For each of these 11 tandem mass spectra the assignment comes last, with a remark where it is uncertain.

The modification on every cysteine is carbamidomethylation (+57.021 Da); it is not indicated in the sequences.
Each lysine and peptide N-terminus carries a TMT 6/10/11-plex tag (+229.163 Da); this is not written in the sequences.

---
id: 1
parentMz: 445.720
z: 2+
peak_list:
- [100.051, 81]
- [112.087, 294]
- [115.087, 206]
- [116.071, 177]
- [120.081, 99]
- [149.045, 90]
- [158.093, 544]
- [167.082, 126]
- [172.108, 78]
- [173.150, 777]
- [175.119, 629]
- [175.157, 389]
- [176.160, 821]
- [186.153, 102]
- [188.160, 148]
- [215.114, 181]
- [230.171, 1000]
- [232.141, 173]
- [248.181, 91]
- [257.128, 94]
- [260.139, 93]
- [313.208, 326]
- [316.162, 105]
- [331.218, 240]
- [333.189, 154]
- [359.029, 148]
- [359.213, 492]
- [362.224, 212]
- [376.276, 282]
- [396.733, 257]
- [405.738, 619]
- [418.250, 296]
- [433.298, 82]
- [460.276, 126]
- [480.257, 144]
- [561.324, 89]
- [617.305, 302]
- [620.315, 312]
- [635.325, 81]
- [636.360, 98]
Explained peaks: none made
Leading candidate: unknown

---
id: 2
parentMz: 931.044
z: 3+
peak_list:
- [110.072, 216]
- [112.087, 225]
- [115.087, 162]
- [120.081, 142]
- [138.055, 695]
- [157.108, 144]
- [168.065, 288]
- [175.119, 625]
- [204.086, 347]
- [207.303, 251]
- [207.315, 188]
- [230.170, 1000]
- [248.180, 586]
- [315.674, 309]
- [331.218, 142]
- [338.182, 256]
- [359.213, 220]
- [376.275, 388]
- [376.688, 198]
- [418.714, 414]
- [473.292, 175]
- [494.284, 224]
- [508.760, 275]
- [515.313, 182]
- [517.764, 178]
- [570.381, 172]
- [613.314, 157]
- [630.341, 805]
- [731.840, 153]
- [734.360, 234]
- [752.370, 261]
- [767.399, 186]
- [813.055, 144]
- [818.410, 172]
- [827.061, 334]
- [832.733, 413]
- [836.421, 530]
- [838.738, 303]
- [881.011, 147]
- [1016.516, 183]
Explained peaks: none made
Leading candidate: no confident match

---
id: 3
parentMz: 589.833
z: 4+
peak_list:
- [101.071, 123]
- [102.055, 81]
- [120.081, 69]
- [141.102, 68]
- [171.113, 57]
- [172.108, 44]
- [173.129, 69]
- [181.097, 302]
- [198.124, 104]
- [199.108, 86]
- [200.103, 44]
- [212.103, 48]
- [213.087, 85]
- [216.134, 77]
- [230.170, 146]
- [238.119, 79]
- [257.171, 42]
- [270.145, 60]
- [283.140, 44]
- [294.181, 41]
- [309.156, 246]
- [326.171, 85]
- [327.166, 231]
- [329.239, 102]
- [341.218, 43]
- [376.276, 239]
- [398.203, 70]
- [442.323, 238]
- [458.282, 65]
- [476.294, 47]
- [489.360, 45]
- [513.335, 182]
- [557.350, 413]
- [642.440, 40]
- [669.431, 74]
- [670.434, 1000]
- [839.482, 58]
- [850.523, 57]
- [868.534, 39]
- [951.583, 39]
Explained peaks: none made
Leading candidate: no confident match

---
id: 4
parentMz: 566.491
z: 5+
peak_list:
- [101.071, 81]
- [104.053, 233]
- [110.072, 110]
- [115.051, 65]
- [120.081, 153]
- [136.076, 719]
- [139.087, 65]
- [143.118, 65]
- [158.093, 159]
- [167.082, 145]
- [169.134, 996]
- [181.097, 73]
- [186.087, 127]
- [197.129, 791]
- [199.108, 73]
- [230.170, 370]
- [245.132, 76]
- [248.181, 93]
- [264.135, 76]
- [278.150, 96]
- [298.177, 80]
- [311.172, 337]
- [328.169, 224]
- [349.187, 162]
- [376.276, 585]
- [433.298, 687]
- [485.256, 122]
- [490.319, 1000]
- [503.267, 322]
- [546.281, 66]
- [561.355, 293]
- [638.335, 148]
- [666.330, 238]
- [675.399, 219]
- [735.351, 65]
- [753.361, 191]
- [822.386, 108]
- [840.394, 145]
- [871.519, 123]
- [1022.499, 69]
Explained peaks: none made
Leading candidate: unassigned

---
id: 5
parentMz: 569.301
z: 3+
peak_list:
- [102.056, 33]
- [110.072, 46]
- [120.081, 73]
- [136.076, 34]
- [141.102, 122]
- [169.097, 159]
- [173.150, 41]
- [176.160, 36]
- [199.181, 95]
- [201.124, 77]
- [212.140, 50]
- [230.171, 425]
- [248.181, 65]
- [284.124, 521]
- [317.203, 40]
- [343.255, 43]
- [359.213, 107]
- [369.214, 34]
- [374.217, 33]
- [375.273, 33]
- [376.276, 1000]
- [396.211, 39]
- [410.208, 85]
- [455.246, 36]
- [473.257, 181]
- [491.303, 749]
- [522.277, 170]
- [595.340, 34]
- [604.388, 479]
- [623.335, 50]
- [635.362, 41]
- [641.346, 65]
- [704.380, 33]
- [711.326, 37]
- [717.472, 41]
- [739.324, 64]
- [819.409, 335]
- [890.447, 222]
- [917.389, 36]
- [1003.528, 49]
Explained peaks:
immonium E 102.056
immonium Y 136.076
whole tag 230.171
b1 359.213
y1 376.276
y2 491.303
b2 522.277
y3 604.388
b3 635.362
b4-H3PO4 704.380
y4 717.472
b5-H3PO4 819.409
b6-H3PO4 890.447
b5 917.389
b7-H3PO4 1003.528
Leading candidate: EYLS[Phospho]DALLDK picked at isotope +1 (high, 99%)

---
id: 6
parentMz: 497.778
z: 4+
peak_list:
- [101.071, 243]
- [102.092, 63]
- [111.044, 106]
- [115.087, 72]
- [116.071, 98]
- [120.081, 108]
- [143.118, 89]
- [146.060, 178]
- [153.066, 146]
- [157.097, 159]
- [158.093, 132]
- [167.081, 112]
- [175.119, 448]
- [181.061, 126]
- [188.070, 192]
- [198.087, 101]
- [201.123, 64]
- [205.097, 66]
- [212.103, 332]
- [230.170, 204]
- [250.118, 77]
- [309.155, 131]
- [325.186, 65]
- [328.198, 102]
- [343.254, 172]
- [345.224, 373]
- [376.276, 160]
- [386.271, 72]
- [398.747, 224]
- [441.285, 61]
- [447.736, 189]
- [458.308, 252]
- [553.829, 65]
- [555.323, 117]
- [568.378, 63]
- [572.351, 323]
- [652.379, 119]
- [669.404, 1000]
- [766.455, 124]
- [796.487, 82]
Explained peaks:
immonium Q 101.071
y1-NH3 158.093
y1 175.119
int(PN) 212.103
whole tag 230.170
int(PPN) 309.155
int(PNI) 325.186
y3-NH3 328.198
y3 345.224
b1 386.271
b5-H3PO4 2+ 398.747
y4-NH3 441.285
b5 2+ 447.736
y4 458.308
y5-NH3 555.323
b3-H3PO4 568.378
y5 572.351
y6-NH3 652.379
y6 669.404
y7 766.455
b5-H3PO4 796.487
Leading candidate: RLS[Phospho]LDIQSPPNIGLR (fairly high, 95%)

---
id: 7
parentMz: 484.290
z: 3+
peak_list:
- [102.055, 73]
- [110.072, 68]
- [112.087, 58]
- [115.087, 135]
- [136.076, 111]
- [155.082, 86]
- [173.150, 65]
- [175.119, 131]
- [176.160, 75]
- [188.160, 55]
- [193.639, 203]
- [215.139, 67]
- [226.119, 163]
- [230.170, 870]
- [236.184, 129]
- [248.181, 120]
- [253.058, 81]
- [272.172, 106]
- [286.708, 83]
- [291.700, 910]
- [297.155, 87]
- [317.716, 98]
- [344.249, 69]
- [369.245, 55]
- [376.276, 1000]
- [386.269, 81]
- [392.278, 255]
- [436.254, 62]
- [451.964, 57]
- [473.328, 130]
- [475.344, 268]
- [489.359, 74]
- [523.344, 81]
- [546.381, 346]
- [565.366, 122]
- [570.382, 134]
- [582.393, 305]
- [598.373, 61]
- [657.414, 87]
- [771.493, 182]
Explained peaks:
immonium R-NH3 112.087
b1 2+ 193.639
int(PQ) 226.119
whole tag 230.170
b3-H3PO4 2+ 291.700
int(PQA) 297.155
y1 376.276
b1 386.269
y2 475.344
y3 546.381
b3-H3PO4 582.393
y4-NH3 657.414
y5 771.493
Leading candidate: RLT[Phospho]PQAVK (high, 99%)

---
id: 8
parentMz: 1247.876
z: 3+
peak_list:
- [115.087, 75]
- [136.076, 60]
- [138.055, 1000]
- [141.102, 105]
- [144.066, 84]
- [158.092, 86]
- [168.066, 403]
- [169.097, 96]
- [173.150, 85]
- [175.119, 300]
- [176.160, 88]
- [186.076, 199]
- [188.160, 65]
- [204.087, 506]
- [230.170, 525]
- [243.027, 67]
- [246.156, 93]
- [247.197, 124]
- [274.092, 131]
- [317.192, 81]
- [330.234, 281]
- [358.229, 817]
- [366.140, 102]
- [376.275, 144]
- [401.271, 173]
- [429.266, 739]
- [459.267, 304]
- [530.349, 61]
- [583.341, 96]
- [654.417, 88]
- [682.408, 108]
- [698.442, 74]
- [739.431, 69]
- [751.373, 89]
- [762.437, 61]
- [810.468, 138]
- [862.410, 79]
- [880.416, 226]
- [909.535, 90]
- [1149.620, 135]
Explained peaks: none made
Leading candidate: none found

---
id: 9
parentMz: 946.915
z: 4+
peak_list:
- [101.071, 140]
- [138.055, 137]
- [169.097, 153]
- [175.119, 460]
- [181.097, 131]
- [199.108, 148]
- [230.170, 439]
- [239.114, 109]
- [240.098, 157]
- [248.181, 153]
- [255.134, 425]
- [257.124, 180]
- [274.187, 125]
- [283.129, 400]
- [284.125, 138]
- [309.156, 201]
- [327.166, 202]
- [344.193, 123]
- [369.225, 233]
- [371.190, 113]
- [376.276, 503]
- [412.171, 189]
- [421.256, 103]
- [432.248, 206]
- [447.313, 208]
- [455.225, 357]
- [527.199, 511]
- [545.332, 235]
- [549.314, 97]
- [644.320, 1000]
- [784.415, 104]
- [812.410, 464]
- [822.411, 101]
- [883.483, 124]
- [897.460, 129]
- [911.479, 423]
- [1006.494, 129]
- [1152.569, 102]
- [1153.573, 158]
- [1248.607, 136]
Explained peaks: none made
Leading candidate: no peptide assigned

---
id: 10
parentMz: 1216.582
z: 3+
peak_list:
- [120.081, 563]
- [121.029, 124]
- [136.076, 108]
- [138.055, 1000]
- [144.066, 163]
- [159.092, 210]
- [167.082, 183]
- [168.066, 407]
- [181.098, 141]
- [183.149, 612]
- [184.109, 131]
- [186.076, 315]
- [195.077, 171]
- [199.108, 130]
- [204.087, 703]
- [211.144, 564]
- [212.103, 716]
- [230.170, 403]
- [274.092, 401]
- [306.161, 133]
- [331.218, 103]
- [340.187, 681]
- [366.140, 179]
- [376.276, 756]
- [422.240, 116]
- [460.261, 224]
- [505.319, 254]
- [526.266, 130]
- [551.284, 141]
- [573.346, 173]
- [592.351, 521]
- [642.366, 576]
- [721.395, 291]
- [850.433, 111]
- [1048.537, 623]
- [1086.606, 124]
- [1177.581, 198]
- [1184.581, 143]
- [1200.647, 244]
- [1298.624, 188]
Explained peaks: none made
Leading candidate: none found

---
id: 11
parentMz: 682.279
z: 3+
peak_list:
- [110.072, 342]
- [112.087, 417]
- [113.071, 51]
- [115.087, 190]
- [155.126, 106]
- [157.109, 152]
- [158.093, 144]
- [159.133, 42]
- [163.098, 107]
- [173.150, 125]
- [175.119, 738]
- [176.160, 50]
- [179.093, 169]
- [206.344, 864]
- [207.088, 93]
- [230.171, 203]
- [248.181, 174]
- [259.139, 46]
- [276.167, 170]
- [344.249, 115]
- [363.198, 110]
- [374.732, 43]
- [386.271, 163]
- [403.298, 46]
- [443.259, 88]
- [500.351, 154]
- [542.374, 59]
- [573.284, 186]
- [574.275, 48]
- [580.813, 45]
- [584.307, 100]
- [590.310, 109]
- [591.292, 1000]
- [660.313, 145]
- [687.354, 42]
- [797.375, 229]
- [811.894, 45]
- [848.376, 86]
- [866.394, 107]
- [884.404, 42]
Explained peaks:
immonium H 110.072
immonium R-NH3 112.087
y1-H2O 157.109
y1-NH3 158.093
y1 175.119
whole tag 230.171
y2-NH3 259.139
y2 276.167
y3 363.198
b4-H3PO4 2+ 374.732
b1 386.271
b5-H3PO4 2+ 443.259
b2 542.374
y5-H2O 573.284
y5 591.292
y6-H3PO4 660.313
y7-H3PO4 797.375
Leading candidate: RRHS[Phospho]HS[Phospho]HS[Phospho]PMSTR (high, 99%)

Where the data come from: Species of origin: Homo sapiens. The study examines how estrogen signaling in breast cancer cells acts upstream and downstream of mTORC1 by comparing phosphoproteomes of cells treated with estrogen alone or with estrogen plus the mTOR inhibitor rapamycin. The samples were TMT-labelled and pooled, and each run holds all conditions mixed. The mass spectrometer was Q Exactive.